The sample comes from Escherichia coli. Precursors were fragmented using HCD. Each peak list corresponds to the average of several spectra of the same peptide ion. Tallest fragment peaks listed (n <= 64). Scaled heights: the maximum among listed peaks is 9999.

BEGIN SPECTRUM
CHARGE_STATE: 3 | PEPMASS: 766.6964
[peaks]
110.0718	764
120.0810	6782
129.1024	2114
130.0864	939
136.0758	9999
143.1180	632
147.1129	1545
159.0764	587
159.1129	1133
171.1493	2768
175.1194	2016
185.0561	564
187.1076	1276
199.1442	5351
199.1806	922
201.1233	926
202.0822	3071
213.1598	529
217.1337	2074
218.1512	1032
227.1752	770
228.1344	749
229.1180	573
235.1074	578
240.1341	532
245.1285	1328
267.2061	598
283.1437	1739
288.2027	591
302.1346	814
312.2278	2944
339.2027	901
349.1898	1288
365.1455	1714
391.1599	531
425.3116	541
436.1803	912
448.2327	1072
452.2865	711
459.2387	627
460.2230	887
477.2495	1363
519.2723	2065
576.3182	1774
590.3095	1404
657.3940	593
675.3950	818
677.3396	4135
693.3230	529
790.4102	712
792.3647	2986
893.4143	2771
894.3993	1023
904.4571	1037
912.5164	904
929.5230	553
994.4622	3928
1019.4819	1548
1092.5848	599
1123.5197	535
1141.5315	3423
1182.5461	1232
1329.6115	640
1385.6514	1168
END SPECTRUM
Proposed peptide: SNYAVTGLYFYDNDVVQMAK [high]
PTMs: none
Elemental formula: C104H152N24O33S
Share of listed intensity explained: 41%
Bonds covered: 14 of 19
Order not fixed by the main ion series: S1-N2, V5-G7, L8-Y9, D14-V15
Fragment annotation: y1 (147.1129), y2 (218.1512), y3 (349.1898), y4 (477.2495), y5 (576.3182), y7 (790.4102), y8 (904.4571), y9 (1019.4819), y10 (1182.5461), y11 (1329.6115), b2 (202.0822), b3 (365.1455), b4 (436.1803), b7 (693.3230), y1-H2O (129.1024), y1-NH3 (130.0864), y2-NH3 (201.1233), y4-H2O (459.2387), y4-NH3 (460.2230), b2-NH3 (185.0561), imm F (120.0810), imm Y (136.0758)